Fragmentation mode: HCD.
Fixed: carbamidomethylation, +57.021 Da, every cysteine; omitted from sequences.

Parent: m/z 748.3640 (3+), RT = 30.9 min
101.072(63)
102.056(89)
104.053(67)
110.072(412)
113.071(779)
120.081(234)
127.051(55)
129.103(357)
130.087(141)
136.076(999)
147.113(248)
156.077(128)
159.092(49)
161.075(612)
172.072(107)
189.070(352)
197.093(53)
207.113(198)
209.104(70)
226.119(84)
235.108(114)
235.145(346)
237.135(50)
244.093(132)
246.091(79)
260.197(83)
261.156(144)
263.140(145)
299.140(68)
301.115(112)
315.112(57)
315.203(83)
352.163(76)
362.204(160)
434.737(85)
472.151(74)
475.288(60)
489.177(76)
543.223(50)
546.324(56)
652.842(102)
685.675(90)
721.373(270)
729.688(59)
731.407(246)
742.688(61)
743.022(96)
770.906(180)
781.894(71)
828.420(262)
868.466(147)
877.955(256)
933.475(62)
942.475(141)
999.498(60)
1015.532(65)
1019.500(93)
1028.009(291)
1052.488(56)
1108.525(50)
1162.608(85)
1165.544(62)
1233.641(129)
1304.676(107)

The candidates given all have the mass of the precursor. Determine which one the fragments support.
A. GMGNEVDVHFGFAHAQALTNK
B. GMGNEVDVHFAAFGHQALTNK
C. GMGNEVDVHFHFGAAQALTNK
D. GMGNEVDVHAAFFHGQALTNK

D. Counting the matched b and y ions gives 17 for A, 20 for B, 17 for C and 23 for D.

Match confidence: 99%
Peak identities: Q immonium 101.072 | E immonium 102.056 | M immonium 104.053 | H immonium 110.072 | F immonium 120.081 | y1-H2O 129.103 | y1-NH3 130.087 | y1 147.113 | a2 161.075 | int. GN 172.072 | b2 189.070 | int. HA 209.104 | int. VH 237.135 | int. NE 244.093 | b3 246.091 | y2 261.156 | int. GNE 301.115 | int. DVH 352.163 | y3 362.204 | y8++ 434.737 | b5-NH3 472.151 | y4 475.288 | b5 489.177 | y5 546.324 | y12++ 652.842 | y19+++ 685.675 | y13++ 721.373 | y7 731.407 | p-NH3+++ 742.688 | p-NH3+++ 13C 743.022 | y14++ 770.906 | y15++ 828.420 | y8 868.466 | y16++ 877.955 | y17-H2O++ 933.475 | y17++ 942.475 | y18++ 999.498 | y9 1015.532 | y19-NH3++ 1019.500 | y19++ 1028.009 | y10 1162.608 | y11 1233.641 | y12 1304.676